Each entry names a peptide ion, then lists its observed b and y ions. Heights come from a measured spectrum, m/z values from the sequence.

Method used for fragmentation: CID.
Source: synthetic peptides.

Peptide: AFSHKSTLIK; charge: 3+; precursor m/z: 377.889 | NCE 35
> 147.113 4 (y1)
> 187.144 1 (y3^2+)
> 219.113 9 (b2)
> 237.668 1 (y4^2+)
> 260.197 1 (y2)
> 281.184 1 (y5^2+)
> 286.153 2 (b5^2+)
> 306.145 3 (b3)
> 329.669 2 (b6^2+)
> 345.231 4 (y6^2+)
> 373.281 2 (y3)
> 413.761 6 (y7^2+)
> 436.735 5 (b8^2+)
> 443.204 1 (b4)
> 457.277 100 (y8^2+)
> 474.329 4 (y4)
> 493.277 7 (b9^2+)
> 530.811 25 (y9^2+)
> 561.361 4 (y5)
> 571.299 1 (b5)
> 658.331 1 (b6)
> 689.456 2 (y6)
> 759.378 1 (b7)
> 872.462 1 (b8)

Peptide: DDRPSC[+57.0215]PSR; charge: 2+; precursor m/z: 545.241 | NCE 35
> 175.119 3 (y1)
> 231.061 1 (b2)
> 262.151 1 (y2)
> 286.127 1 (b5^2+)
> 352.163 1 (y6^2+)
> 359.204 3 (y3)
> 366.142 1 (b6^2+)
> 387.162 7 (b3)
> 414.669 2 (b7^2+)
> 430.214 62 (y7^2+)
> 458.185 4 (b8^2+)
> 484.215 3 (b4)
> 487.727 100 (y8^2+)
> 519.234 18 (y4)
> 571.247 2 (b5)
> 606.266 4 (y5)
> 703.319 18 (y6)
> 731.278 4 (b6)
> 828.331 1 (b7)
> 859.420 1 (y7)
> 915.362 2 (b8)

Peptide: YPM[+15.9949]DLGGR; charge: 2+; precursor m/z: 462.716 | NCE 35
> 175.119 1 (y1)
> 201.627 1 (y4^2+)
> 232.140 1 (y2)
> 259.140 1 (y5^2+)
> 261.123 6 (b2)
> 289.162 9 (y3)
> 332.658 11 (y6^2+)
> 381.184 100 (y7^2+)
> 402.246 12 (y4)
> 408.159 2 (b3)
> 517.273 11 (y5)
> 523.186 7 (b4)
> 636.270 3 (b5)
> 664.308 22 (y6)
> 693.291 1 (b6)
> 750.313 1 (b7)
> 761.361 6 (y7)

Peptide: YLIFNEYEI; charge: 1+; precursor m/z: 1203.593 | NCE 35
> 390.239 7 (b3)
> 424.208 1 (y3)
> 537.307 10 (b4)
> 553.250 7 (y4)
> 651.350 12 (b5)
> 667.293 22 (y5)
> 780.393 37 (b6)
> 814.362 26 (y6)
> 927.446 16 (y7)
> 943.456 38 (b7)
> 1040.530 1 (y8)
> 1072.499 100 (b8)

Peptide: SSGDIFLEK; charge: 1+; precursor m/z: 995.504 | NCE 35
> 276.155 1 (y2)
> 347.120 9 (b4)
> 389.239 31 (y3)
> 460.204 13 (b5)
> 536.308 76 (y4)
> 607.272 30 (b6)
> 649.392 100 (y5)
> 720.356 28 (b7)
> 764.419 6 (y6)
> 821.440 30 (y7)
> 849.399 29 (b8)
> 908.472 5 (y8)

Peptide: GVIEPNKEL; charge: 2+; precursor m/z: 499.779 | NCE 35
> 157.097 4 (b2)
> 252.145 1 (y4^2+)
> 261.145 5 (y2)
> 270.181 19 (b3)
> 300.671 2 (y5^2+)
> 365.193 1 (y6^2+)
> 369.711 2 (b7^2+)
> 389.239 2 (y3)
> 399.224 43 (b4)
> 421.735 63 (y7^2+)
> 434.232 32 (b8^2+)
> 471.269 2 (y8^2+)
> 503.282 1 (y4)
> 600.335 100 (y5)
> 610.320 2 (b6)
> 729.378 38 (y6)
> 738.414 20 (b7)
> 842.462 14 (y7)
> 867.457 76 (b8)

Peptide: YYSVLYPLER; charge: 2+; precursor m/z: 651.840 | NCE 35
> 304.162 3 (y2)
> 327.134 18 (b2)
> 339.184 1 (y5^2+)
> 395.727 2 (y6^2+)
> 414.166 10 (b3)
> 417.246 2 (y3)
> 445.261 14 (y7^2+)
> 488.777 3 (y8^2+)
> 513.234 7 (b4)
> 514.298 60 (y4)
> 570.308 2 (y9^2+)
> 626.318 38 (b5)
> 677.362 100 (y5)
> 789.382 24 (b6)
> 790.446 79 (y6)
> 886.435 1 (b7)
> 889.514 13 (y7)
> 976.546 54 (y8)
> 999.519 2 (b8)
> 1128.561 3 (b9)
> 1139.609 1 (y9)

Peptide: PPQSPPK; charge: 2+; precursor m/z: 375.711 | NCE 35
> 147.113 11 (y1)
> 195.113 10 (b2)
> 244.166 11 (y2)
> 323.171 13 (b3)
> 327.184 100 (y6^2+)
> 341.218 17 (y3)
> 410.203 54 (b4)
> 428.250 15 (y4)
> 507.256 31 (b5)
> 556.309 9 (y5)
> 604.309 6 (b6)
> 653.362 76 (y6)

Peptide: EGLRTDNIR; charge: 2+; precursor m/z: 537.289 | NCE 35
> 175.119 6 (y1)
> 187.071 1 (b2)
> 228.632 1 (b4^2+)
> 259.140 1 (y4^2+)
> 279.156 1 (b5^2+)
> 288.203 3 (y2)
> 300.155 1 (b3)
> 387.714 1 (y6^2+)
> 393.691 1 (b7^2+)
> 402.246 44 (y3)
> 444.257 3 (y7^2+)
> 450.233 1 (b8^2+)
> 456.257 4 (b4)
> 472.767 100 (y8^2+)
> 517.273 7 (y4)
> 557.304 2 (b5)
> 618.321 14 (y5)
> 672.331 43 (b6)
> 774.422 1 (y6)
> 786.374 7 (b7)
> 887.506 1 (y7)
> 899.458 10 (b8)
> 944.527 1 (y8)

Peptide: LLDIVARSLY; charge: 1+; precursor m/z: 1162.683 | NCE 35
> 342.202 2 (b3)
> 455.286 2 (b4)
> 538.298 3 (y4)
> 554.355 2 (b5)
> 609.336 3 (y5)
> 625.392 2 (b6)
> 708.404 3 (y6)
> 781.493 12 (b7)
> 821.488 100 (y7)
> 868.525 6 (b8)
> 936.515 8 (y8)
> 981.609 10 (b9)
> 1049.599 1 (y9)